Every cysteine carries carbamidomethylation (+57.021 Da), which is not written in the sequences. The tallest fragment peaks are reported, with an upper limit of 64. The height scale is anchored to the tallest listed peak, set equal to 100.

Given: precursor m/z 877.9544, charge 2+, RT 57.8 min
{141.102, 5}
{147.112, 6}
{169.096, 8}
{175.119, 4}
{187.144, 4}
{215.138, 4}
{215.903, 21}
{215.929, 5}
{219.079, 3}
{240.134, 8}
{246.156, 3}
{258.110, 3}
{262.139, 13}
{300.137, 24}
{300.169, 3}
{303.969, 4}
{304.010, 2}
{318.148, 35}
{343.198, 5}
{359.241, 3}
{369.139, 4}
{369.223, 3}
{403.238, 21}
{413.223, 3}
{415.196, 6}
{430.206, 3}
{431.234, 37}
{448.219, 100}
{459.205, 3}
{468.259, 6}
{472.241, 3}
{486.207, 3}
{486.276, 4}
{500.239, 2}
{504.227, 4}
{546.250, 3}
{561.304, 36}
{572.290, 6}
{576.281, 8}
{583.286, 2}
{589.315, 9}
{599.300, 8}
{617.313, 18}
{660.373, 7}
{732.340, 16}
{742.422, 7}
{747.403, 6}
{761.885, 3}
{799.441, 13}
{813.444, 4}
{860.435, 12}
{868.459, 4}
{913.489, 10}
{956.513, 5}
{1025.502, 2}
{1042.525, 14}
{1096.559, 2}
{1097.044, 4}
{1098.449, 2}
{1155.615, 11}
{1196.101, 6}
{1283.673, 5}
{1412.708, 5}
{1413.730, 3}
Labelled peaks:
m/z 175.12: y1 +R
m/z 246.16: y2 +A
m/z 359.24: y3 +L
m/z 742.42: y7
m/z 799.44: y8 +G
m/z 913.49: y9 +N
m/z 1042.53: y10 +E
m/z 1155.62: y11 +L
m/z 1283.67: y12 +Q
m/z 1412.71: y13 +E
m/z 215.14: b2 +TL
m/z 343.20: b3 +Q
m/z 472.24: b4 +E
m/z 1025.50: y10-NH3
m/z 761.89: y14-H2O^2+
m/z 187.14: a2
Peptide: TLQEQLENGPSAQLAR [99%]
Mods: none; Monoisotopic mass: 1753.8959 Da; Precursor error: -0.9 ppm; Share of listed intensity explained: 16%; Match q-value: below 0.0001; Organism: Bos taurus

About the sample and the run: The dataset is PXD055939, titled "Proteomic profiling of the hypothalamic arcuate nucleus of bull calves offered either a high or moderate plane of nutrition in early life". Source species: Bos taurus. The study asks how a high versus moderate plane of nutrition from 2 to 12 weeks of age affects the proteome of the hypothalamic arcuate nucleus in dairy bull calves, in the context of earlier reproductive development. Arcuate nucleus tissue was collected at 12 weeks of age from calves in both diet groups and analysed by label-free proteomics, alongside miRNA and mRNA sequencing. The sample: material: hypothalamic arcuate nucleus. Proteins were digested with trypsin. The instrument in this experiment was Q Exactive HF; ions were fragmented by HCD.